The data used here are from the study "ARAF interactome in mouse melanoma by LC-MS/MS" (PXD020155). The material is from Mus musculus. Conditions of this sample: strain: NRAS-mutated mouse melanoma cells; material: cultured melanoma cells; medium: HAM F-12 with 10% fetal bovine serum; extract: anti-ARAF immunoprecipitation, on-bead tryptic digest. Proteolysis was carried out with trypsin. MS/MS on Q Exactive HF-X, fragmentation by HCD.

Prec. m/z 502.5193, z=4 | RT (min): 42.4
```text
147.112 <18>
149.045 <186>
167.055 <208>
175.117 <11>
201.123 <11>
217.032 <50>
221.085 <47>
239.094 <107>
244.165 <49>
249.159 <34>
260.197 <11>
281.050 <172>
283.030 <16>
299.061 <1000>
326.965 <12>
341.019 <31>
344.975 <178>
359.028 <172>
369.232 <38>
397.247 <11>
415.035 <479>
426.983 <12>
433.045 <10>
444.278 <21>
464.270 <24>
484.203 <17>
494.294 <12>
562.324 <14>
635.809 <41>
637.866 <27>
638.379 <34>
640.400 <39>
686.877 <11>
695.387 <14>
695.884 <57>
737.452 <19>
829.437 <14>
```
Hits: {"KLKPQENGMEDPPVSLPK": "highly likely, 90%"}
Modified residues: none | Theoretical neutral mass: 2006.0507 Da | Intensity explained: 7% | Bond coverage: 5 of 17 | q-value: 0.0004 | Protein match: Nucleolar protein 56 (Nop56, Q9D6Z1) | Residues: 483-500 | Observed mass: 2006.048 Da | Residues whose order the peaks leave open: K1-D11, P13-V14, S15-L16
Peak labels: 147.11 = y1, 244.17 = y2, 444.28 = y4, 640.40 = y6, 737.45 = y7, 369.23 = y7(2+), 635.81 = b11(2+)